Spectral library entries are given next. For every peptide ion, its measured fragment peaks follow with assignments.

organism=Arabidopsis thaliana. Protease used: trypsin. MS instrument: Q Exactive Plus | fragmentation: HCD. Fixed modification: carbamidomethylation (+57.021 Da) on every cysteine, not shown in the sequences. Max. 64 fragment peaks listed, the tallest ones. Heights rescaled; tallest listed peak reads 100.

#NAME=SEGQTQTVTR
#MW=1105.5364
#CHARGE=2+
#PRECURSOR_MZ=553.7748
mz	rel. int.	assignment
101.07	19	immonium Q
102.06	29	immonium E
110.07	13
126.06	33
129.07	11
129.10	83
130.05	26
130.09	15
138.06	7
140.07	17
144.07	11
147.08	25
147.11	10
154.05	24
166.05	21
169.06	8
171.08	23
172.06	9
175.12	22	y1
181.06	7
185.09	17
186.09	11	internal GQ
189.09	100	a2
189.10	10
195.08	12
199.07	8	b2-H2O
212.10	12
213.09	23
217.08	69	b2
219.08	9
231.10	14
240.13	16
248.12	8
258.14	20
259.14	8	y2-NH3
264.08	10
274.10	9	b3
276.16	24	y2
283.09	7
291.13	13
301.14	9
361.19	11
375.24	18	y3
404.25	8
428.22	9
430.23	6
456.21	6
474.22	10
476.28	38	y4
517.25	7
517.33	11
544.29	13
544.78	9
571.23	10
587.31	12	y5-NH3
604.34	28	y5
605.34	7
646.37	6
684.32	7
705.39	79	y6
747.42	9
873.44	15	y8-NH3
890.47	67	y8
962.08	8
//
Confidence: firm, 99%

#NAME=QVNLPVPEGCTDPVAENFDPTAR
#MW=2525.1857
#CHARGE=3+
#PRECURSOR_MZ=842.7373
mz	rel. int.	assignment
101.07	6	a1
116.07	2
120.08	5	immonium F
129.10	3
136.08	3
169.13	31	internal PV-CO
173.09	3	internal TA
175.12	12	y1
182.13	3
183.11	8
185.09	3
197.13	16	internal PV
199.11	9	internal PT
200.14	12	a2
201.09	3	internal AE
210.12	3	b2-H2O
211.11	5	b2-NH3
211.14	3	internal LP
218.06	5	internal GC
226.12	5
227.10	12	internal PE
228.13	14	b2
244.13	5
268.17	6	internal PVA
284.12	10	internal PEG
286.18	8
301.15	4
324.17	9	b3-H2O
325.15	22	b3-NH3
325.19	8	internal NLP
342.18	20	b3
353.15	3
357.21	6
373.21	4
400.23	3
409.26	3
410.24	6
416.16	4
424.26	4	internal VNLP
426.24	6	y4-H2O
427.23	5	y4-NH3
434.14	3	internal GCTD
437.25	8	b4-H2O
438.23	10	b4-NH3
444.16	5	internal PEGC
444.26	100	y4
455.26	13	b4
527.19	3
535.29	3	b5-NH3
551.21	3
552.31	3	b5
559.28	8	y5
633.37	6	b6-H2O
634.36	4
642.22	8
651.38	9	b6
660.23	33	internal PEGCTD
706.35	6	y6
820.40	13	y7
856.35	7
949.44	11	y8
1020.47	22	y9
1119.54	4	y10
1216.60	17	y11
//
Confidence: firm, 99%

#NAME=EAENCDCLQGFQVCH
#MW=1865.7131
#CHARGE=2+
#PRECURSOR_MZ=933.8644
mz	rel. int.	assignment
101.07	10	immonium Q
102.06	29	a1
110.07	35	immonium H
120.08	9	immonium F
129.10	7
130.05	8
132.08	9
133.04	21	immonium C(cam)
136.08	5
138.05	7
155.08	23
156.08	96	y1
173.09	26	a2
183.08	31	b2-H2O
199.07	6
201.09	23	b2
205.10	7	internal GF
226.08	25	internal EN-H2O
244.09	20	internal EN
246.13	5
253.08	5
275.08	15	internal NC
276.06	15	internal CD
276.13	8	internal FQ
284.12	10
298.10	39	y2-H2O
299.08	14
312.12	15	b3-H2O
316.11	100	y2
330.13	8	b3
333.15	27	internal QGF
345.09	9
347.10	5
381.14	5
388.16	6	internal QVC
390.11	11	internal NCD
393.10	7
402.18	6	internal CLQ
411.11	7
415.17	36	y3
426.16	15	b4-H2O
432.22	13	internal GFQV
436.09	11	internal CDC
442.19	6
443.19	9
444.18	17
461.21	7
501.14	6
502.12	6
525.22	14	y4-H2O
526.21	24	y4-NH3
543.24	20	y4
586.19	17	b5-H2O
587.19	5
593.18	7
690.30	11	y5
747.32	48	y6
815.46	7
857.37	9
858.36	30	y7-NH3
875.38	6	y7
988.46	10	y8
1148.49	6	y9
1263.53	6	y10
//
Confidence: firm, 99%

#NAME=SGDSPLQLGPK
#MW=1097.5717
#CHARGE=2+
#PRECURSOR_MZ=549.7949
mz	rel. int.	assignment
101.07	12	immonium Q
102.06	6
110.07	11
115.09	8
116.03	5
116.07	8
117.07	48	a2
120.08	16
127.09	9	internal GP-CO
129.10	20	y1-H2O
130.05	6
130.09	10	y1-NH3
136.08	16
143.12	8
145.06	100	b2
147.08	5
147.11	15	y1
155.08	10	internal GP
157.06	10
157.10	8	internal SP-CO
157.13	7
167.08	7	internal SP-H2O
173.06	7	internal GD
175.07	23	internal DS-CO
175.12	14
182.13	12
183.15	27	internal PL-CO
185.09	7	internal SP
185.13	7
188.10	18
203.07	27	internal DS
210.12	14
211.14	15	internal PL
224.07	6
226.16	11	y2-H2O
229.10	8
242.08	17	b3-H2O
242.15	11	internal LQ
244.17	31	y2
260.09	79	b3
272.17	9
280.17	8
283.18	5	y3-H2O
301.19	74	y3
302.10	9
329.11	10	b4-H2O
338.18	29
339.20	47	internal PLQ
347.12	12	b4
376.74	42	y7++
411.25	5	y8-H2O++
414.27	58	y4
423.27	5
426.23	6	internal SPLQ
451.27	17
452.29	9	internal PLQL
509.31	6	internal PLQLG
524.32	9
525.30	22	y5-NH3
542.33	33	y5
655.41	42	y6
752.47	94	y7
839.50	24	y8
954.53	10	y9
//
Confidence: firm, 99%

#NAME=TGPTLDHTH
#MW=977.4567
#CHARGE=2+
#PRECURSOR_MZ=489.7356
mz	rel. int.	assignment
110.07	97	immonium H
116.07	6
127.09	40	internal GP-CO
129.10	19
130.09	6
131.08	34	a2
136.08	6
147.11	6
155.08	22	internal GP
156.08	100	y1
159.08	27	b2
159.11	13
171.11	52	internal PT-CO
175.12	16
181.10	22	internal PT-H2O
187.11	11
187.14	8
195.09	7
199.11	30	internal PT
211.09	84
225.10	6	internal DH-CO
238.12	18	b3-H2O
239.11	55	y2-H2O
253.09	23	internal DH
256.13	17	b3
257.12	41	y2
301.14	38
336.13	10	internal DHT-H2O
339.17	9	b4-H2O
344.16	9
353.17	21	y6-H2O++
354.14	21	internal DHT
366.18	14	internal LDH
367.17	8
376.17	33	y3-H2O
394.18	33	y3
401.69	14	y7-H2O++
410.70	39	y7++
419.00	16
427.22	12	internal PTLD
430.20	7	y8-H2O++
439.22	13
449.21	11
467.22	29	internal TLDH
509.21	35	y4
536.28	7
550.27	9
564.28	9	internal PTLDH
568.27	25
578.25	7
586.27	6
604.28	16	y5-H2O
621.30	6
622.29	43	y5
647.32	14
665.33	9	internal PTLDHT
687.32	8
705.33	30	y6-H2O
715.31	7
720.31	5
723.34	60	y6
733.33	12
802.38	7	y7-H2O
820.40	12	y7
//
Confidence: firm, 99%